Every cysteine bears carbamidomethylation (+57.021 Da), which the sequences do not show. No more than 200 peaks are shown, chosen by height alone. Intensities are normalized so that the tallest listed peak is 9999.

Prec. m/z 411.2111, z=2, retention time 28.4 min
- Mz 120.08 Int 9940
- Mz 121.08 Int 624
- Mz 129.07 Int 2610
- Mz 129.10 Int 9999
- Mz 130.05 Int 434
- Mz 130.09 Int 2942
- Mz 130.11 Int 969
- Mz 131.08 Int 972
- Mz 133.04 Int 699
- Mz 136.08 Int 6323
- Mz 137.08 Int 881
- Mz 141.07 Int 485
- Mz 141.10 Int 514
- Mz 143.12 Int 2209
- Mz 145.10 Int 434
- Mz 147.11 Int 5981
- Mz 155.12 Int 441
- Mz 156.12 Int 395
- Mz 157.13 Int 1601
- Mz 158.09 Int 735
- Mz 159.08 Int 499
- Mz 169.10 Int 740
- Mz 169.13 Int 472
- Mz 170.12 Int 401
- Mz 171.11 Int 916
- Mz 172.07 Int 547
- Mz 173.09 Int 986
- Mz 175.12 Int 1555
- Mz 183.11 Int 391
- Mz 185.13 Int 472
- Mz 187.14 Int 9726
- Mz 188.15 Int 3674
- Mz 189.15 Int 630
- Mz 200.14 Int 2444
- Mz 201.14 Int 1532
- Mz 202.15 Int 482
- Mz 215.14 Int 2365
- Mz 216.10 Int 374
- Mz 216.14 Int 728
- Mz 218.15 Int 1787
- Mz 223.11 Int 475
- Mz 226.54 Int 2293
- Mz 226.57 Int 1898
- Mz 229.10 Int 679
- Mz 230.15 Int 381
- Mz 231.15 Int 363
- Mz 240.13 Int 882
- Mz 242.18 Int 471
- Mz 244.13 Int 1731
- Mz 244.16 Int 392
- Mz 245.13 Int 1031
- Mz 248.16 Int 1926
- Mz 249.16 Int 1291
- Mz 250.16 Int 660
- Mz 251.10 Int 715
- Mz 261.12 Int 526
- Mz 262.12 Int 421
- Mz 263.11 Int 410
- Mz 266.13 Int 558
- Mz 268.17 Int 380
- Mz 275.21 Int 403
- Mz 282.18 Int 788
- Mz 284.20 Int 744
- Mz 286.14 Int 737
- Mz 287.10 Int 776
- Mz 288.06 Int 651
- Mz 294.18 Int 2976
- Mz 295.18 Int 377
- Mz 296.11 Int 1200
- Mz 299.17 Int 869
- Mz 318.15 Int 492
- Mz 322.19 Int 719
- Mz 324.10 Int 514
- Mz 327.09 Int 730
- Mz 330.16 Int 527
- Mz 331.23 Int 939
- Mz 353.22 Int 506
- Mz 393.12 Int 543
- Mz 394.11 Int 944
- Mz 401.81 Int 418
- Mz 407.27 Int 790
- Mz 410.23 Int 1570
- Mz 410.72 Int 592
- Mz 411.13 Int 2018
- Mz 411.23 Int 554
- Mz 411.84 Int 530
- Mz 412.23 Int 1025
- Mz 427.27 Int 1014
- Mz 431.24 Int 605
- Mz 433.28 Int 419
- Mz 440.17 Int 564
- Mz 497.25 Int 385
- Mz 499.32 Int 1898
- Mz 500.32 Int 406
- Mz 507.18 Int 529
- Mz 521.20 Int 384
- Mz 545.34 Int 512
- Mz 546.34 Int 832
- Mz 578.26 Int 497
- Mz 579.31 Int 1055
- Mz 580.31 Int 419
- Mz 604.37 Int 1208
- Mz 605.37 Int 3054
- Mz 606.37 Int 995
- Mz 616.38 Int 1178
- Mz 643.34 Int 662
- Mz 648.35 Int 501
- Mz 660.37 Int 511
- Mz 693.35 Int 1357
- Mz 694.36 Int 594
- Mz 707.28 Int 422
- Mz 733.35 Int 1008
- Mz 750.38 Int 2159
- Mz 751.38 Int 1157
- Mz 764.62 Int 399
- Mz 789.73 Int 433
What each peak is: 147.11 y(1) +K, 294.18 y(2) +F, 407.27 y(3) +I, 579.31 y(5) +GD, 693.35 y(6) +N, 750.38 y(7) +G, 129.07 b(2) +AG, 129.10 y(1)-H2O, 130.09 y(1)-NH3, 733.35 y(7)-NH3, 286.14 int GDI, 287.10 int NGD, 120.08 imm. F, 121.08 imm. F iso1, 130.11 y(1)-H2O iso1, 295.18 y(2) iso1, 580.31 y(5) iso1, 694.36 y(6) iso1, 751.38 y(7) iso1
Best candidate: AGNGDIFK [confident, 99%]
Elemental formula: C36H56N10O12
Monoisotopic mass: 820.4079 Da
Bonds covered: 6 of 7
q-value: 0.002
Protein match: Fructose-1,6-bisphosphate aldolase, class II (Ferpe_0489, H9UAT4)
Taxon: Fervidobacterium pennivorans
Specificity: one end was not made by the enzyme
Stretches of unproven order: G4-D5

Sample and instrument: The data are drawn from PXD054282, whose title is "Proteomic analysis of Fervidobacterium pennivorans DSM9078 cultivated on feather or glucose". Organism(s): Fervidobacterium pennivorans DSM 9078. Enzyme: trypsin. The data come from Orbitrap Exploris 480.